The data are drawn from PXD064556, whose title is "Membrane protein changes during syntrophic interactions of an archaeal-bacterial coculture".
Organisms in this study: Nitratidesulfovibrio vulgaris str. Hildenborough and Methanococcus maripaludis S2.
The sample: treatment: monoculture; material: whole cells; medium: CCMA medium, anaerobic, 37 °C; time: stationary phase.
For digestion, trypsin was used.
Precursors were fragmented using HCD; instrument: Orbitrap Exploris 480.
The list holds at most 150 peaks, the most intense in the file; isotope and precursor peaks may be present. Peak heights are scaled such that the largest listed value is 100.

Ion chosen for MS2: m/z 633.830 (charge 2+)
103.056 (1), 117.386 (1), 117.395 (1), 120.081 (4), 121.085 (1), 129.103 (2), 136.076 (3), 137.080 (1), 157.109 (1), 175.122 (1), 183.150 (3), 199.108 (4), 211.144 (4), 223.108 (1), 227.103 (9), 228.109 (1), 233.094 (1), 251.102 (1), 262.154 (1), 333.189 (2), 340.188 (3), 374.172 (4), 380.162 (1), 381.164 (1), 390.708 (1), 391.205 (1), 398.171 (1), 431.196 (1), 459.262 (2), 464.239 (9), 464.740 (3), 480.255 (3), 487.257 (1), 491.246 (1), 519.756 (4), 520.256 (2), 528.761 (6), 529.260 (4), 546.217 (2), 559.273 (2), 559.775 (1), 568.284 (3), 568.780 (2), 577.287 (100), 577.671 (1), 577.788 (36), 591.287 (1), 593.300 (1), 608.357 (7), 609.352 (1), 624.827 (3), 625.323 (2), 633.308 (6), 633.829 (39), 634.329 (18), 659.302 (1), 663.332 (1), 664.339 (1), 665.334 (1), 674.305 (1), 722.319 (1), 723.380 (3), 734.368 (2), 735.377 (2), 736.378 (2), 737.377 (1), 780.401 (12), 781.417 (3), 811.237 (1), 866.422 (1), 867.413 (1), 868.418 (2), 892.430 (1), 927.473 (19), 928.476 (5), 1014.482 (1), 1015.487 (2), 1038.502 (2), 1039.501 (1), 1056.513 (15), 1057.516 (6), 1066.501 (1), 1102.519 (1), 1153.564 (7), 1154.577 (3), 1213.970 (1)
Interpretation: IPEFGDKFASR (near certain, 99%)
Modifications: none; Chemical formula: C58H87N15O17; Monoisotopic mass: 1265.6404 Da; Explained intensity: 86%; Bond coverage: 10 of 10; Protein: DNA-directed RNA polymerase subunit beta (rpoB1, Q6LXI9); Measured neutral mass: 1265.645 Da; Order taken from the database: none
Peak annotations: 175.122: y(1), 262.154: y(2), 333.189: y(3), 480.255: y(4), 608.357: y(5), 723.380: y(6), 780.401: y(7), 390.708: y(7)++, 927.473: y(8), 464.239: y(8)++, 1056.513: y(9), 528.761: y(9)++, 1153.564: y(10), 577.287: y(10)++, 211.144: b(2), 340.188: b(3), 487.257: b(4), 659.302: b(6), 157.109: y(1)-H2O, 1038.502: y(9)-H2O, 519.756: y(9)-H2O++, 568.284: y(10)-H2O++, 183.150: a(2), 459.262: a(4), 624.827: prec-H2O++, 633.829: prec++, 199.108: internal PE-CO, 227.103: internal PE, 374.172: internal PEF, 431.196: internal PEFG, 546.217: internal PEFGD, 120.081: F immonium, 464.740: y(8)++ M+1, 520.256: y(9)-H2O++ M+1, 529.260: y(9)++ M+1, 577.788: y(10)++ M+1, 634.329: prec++ M+1, 928.476: y(8) M+1, 1039.501: y(9)-H2O M+1, 1057.516: y(9) M+1, 1154.577: y(10) M+1